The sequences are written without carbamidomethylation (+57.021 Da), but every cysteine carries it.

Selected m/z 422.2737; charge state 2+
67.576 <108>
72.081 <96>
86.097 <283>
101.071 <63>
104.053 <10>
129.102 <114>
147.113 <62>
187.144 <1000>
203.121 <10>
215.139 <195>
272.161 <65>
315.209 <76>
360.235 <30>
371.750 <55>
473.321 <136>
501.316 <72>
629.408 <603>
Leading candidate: TIGVIGRK
Confidence: very strong
Explained intensity: 91%; Cleavages seen: 6 of 7; Residues whose order the peaks leave open: G6-R7
Assignments:
67.576 <108> "unassigned"
72.081 <96> "immonium V"
86.097 <283> "immonium L/I"
101.071 <63> "unassigned"
104.053 <10> "unassigned"
129.102 <114> "y1-H2O"
147.113 <62> "y1"
187.144 <1000> "a2"
203.121 <10> "unassigned"
215.139 <195> "b2"
272.161 <65> "b3"
315.209 <76> "y6^2+"
360.235 <30> "y3"
371.750 <55> "y7^2+"
473.321 <136> "y4"
501.316 <72> "unassigned"
629.408 <603> "y6"

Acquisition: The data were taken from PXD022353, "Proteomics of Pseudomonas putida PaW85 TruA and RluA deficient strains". The material is from Pseudomonas putida KT2440. Sample details: strain: PaW85 (KT2440 isogenic); material: whole cells; genotype: rluA deletion; medium: M9 glucose + casamino acids; time: mid-log phase. The digest was prepared with trypsin. Instrument: LTQ Orbitrap XL.